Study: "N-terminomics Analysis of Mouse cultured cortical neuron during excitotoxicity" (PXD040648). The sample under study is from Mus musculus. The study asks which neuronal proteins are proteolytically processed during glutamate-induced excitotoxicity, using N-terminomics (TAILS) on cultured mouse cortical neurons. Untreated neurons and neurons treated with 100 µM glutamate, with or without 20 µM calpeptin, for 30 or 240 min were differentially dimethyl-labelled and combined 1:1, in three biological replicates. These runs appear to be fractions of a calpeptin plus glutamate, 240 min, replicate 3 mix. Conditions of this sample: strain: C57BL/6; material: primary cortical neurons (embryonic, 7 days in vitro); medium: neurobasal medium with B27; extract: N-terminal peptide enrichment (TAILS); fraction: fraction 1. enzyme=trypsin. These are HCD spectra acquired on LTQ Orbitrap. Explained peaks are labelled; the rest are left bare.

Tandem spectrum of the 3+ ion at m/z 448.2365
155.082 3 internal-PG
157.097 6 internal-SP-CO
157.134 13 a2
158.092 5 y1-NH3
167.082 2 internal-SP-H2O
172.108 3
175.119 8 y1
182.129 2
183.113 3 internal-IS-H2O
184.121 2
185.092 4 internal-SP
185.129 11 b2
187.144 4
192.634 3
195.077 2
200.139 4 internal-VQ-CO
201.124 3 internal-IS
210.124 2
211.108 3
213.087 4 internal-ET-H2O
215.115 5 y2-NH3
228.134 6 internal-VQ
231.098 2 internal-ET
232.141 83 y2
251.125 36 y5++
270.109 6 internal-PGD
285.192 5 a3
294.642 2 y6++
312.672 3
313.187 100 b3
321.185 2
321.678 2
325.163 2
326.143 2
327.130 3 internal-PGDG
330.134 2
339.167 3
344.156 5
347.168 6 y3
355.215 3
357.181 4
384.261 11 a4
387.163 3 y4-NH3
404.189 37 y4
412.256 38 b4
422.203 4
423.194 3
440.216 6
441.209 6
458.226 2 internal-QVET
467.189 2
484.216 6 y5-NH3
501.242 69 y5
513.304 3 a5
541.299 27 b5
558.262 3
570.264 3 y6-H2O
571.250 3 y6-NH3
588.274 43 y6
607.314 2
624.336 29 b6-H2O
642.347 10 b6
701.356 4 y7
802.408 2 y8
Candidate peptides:
1. (+28.03)-GVQVETISPGDGR: 0.90
PTMs: dimethylation on the N-terminus
Intensity explained: 89%
Backbone bonds with an ion: 11 of 12
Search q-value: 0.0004
Source protein: Peptidyl-prolyl cis-trans isomerase FKBP1A (Fkbp1a, P26883)
Residues: 2-14
Species: Mus musculus
Precursor neutral mass: 1341.688 Da